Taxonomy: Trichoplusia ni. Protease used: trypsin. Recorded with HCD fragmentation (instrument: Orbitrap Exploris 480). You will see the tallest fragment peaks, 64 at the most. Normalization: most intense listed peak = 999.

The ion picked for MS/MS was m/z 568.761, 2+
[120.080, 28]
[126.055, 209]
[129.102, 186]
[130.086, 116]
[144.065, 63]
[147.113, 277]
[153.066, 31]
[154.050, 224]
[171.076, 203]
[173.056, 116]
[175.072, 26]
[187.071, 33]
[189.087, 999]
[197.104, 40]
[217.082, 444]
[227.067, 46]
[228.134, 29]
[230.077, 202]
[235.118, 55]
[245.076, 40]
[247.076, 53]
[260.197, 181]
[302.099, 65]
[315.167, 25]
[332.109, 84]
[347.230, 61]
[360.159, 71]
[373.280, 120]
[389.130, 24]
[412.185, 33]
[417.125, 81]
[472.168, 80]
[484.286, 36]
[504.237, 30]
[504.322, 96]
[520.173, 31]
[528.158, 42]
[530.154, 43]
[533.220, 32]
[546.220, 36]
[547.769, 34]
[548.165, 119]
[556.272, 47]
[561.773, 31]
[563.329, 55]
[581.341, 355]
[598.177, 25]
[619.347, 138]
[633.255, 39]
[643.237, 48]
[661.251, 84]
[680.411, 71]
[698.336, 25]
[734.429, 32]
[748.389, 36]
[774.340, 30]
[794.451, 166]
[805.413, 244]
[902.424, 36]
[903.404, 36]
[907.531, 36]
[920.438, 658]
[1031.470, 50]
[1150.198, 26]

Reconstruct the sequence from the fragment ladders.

With a charge of 2+, the precursor at m/z 568.761 amounts to 1135.507 Da as a neutral molecule.

y ladder, read from the C-terminal end, beginning with water plus a proton (19.018):
y1 147.113: +128.095 = K
y2 260.197: +113.084 = L/I
y3 373.280: +113.083 = L/I
y4 504.322: +131.042 = M
y5 619.347: +115.025 = D
y6 748.389: +129.042 = E
y7 805.413: +57.024 = G
y8 920.438: +115.025 = D
How far from the last y ion to MH+? 216.08 = maybe D + T, or E + S; order not shown

b ions, from the N-terminus, starting at a proton (1.007):
b2 217.082: +216.075 = maybe D + T, or E + S; order not shown
b3 332.109: +115.027 = D
b4 389.130: +57.021 = G

The steps fix {216.075}DGEDMLLK, where a mass stands for residues that they leave open. L is written for L/I.

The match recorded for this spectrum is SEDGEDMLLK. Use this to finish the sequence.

The gap of 216.075 is SE, calculated 216.075.
Its calculated mass is 1135.507 Da, and the precursor gives 1135.507.

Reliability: secure, 99%
Interpreted peaks: y(1) at 147.113, y(2) at 260.197, y(3) at 373.280, y(4) at 504.322, y(5) at 619.347, y(6) at 748.389, y(7) at 805.413, y(8) at 920.438, b(2) at 217.082, b(3) at 332.109, b(4) at 389.130, y(1)-18 at 129.102, y(1)-17 at 130.086, y(8)-18 at 902.424, y(8)-17 at 903.404, y(9)-18 at 1031.470, a(2) at 189.087, internal DG at 173.056, internal GE at 187.071, internal ED-18 at 227.067, internal ED at 245.076, internal DM at 247.076, internal EDG at 302.099, internal DML at 360.159, internal DGED at 417.125